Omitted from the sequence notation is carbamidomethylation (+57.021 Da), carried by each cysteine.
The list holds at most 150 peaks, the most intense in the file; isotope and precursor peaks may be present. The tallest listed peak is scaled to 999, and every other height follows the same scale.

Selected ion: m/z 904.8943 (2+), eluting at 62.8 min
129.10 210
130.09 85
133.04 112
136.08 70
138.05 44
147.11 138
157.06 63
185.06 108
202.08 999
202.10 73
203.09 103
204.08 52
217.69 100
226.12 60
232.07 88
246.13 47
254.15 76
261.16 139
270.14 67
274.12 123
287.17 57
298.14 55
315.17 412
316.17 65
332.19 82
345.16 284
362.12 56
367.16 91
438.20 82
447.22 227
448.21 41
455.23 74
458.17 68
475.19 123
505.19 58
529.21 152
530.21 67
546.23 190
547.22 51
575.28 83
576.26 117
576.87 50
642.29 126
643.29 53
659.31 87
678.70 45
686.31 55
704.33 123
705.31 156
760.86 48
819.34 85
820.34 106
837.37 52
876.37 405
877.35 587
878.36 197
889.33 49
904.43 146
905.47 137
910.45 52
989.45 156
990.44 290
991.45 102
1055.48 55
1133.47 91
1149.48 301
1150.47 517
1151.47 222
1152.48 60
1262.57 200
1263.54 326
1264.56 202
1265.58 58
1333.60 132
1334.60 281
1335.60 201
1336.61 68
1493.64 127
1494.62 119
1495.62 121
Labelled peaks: 129.10: y1-H2O | 130.09: y1-NH3 | 133.04: imm C(cam) | 147.11: y1 | 185.06: b2-NH3 | 202.08: b2 | 203.09: b2 M+1 | 232.07: internal-CA | 246.13: internal-LC-CO | 261.16: y2 | 274.12: internal-LC | 287.17: a3 | 298.14: b3-NH3 | 315.17: b3 | 316.17: b3 M+1 | 345.16: internal-LCA | 447.22: y4 | 458.17: b4-NH3 | 475.19: b4 | 505.19: internal-CALC | 529.21: b5-NH3 | 530.21: b5-NH3 M+1 | 546.23: b5 | 576.26: y5 | 642.29: b6-NH3 | 643.29: b6-NH3 M+1 | 659.31: b6 | 705.31: y6 | 819.34: b7 | 820.34: y7 | 877.35: y8 | 878.36: y8 M+1 | 989.45: b9 | 990.44: y9 | 991.45: y9 M+1 | 1150.47: y10 | 1151.47: y10 M+1 | 1152.48: y10 M+2 | 1263.54: y11 | 1334.60: y12 | 1335.60: y12 M+1 | 1336.61: y12 M+2 | 1494.62: y13 | 1495.62: y13 M+1
Peptide call: SNLCALCIGDEQ[Deamidated]GENK
P(correct): 85%
Modified residues: deamidation on Q12 | Error: +1.3 ppm | Intensity explained: 69% | Bonds covered: 13 of 15 | From protein: Lactotransferrin (LTF, P02788) | Organism: Homo sapiens | Residues the ladder does not order: S1-N2, G13-E14

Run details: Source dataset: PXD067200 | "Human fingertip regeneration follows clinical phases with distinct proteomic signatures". Sample organism: Homo sapiens. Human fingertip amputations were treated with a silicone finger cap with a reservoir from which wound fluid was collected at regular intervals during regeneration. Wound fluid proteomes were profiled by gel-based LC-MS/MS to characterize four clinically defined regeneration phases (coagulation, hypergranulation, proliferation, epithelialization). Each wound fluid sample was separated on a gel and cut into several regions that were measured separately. Sample conditions: material: wound fluid; clinical group: fingertip amputation wound; treatment: silicone finger cap. The proteins were cleaved with trypsin. Instrument used: Q Exactive HF.